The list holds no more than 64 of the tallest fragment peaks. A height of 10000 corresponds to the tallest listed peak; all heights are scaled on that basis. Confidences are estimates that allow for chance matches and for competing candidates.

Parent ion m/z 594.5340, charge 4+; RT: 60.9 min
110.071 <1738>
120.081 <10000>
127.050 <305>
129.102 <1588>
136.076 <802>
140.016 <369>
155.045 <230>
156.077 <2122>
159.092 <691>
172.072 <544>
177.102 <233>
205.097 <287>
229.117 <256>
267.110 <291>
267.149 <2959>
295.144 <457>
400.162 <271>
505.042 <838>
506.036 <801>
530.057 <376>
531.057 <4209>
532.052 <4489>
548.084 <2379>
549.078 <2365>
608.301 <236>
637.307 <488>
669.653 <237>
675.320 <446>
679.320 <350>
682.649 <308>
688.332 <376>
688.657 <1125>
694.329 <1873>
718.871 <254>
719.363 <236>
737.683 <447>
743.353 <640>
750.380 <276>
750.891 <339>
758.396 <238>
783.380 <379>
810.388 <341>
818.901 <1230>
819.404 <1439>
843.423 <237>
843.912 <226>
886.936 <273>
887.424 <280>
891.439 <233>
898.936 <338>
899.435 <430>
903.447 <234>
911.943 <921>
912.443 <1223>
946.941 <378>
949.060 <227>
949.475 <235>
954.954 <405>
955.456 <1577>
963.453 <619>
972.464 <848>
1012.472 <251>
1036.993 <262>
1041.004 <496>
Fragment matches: {"y1": 156.077, "y10++": 718.871, "y11++": 783.380, "y12++": 818.901, "y13++": 911.943, "y13+++": 608.301, "y14++": 955.456, "y14+++": 637.307, "y15++": 1012.472, "y15+++": 675.320, "y16++": 1041.004, "y16+++": 694.329, "y17+++": 743.353, "b2": 295.144, "y2-H2O": 267.110, "y12-NH3++": 810.388, "y14-NH3++": 946.941, "b16-H2O++": 1036.993, "a2": 267.149, "int(GN)": 172.072, "int(FG-CO)": 177.102, "int(FG)": 205.097, "imm H": 110.071, "imm F": 120.081, "imm Y": 136.076, "imm W": 159.092, "y12++ M+1": 819.404, "y13++ M+1": 912.443}
Potential peptides:
  FFGNSWAETYRNRFWKEH | 0.99
Modified residues: none | Calculated mass: 2374.1032 Da | Precursor mass error: +1.6 ppm | Backbone bonds with an ion: 9 of 17 | Organism: Homo sapiens | Observed mass: 2374.107 Da

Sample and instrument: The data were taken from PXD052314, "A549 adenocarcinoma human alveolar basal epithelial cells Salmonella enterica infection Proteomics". Species listed for the study: Escherichia coli and Homo sapiens. Sample conditions: strain: A549; material: cells. Undigested sample; no protease applied. Spectra were acquired by HCD fragmentation; the instrument was Orbitrap Exploris 480.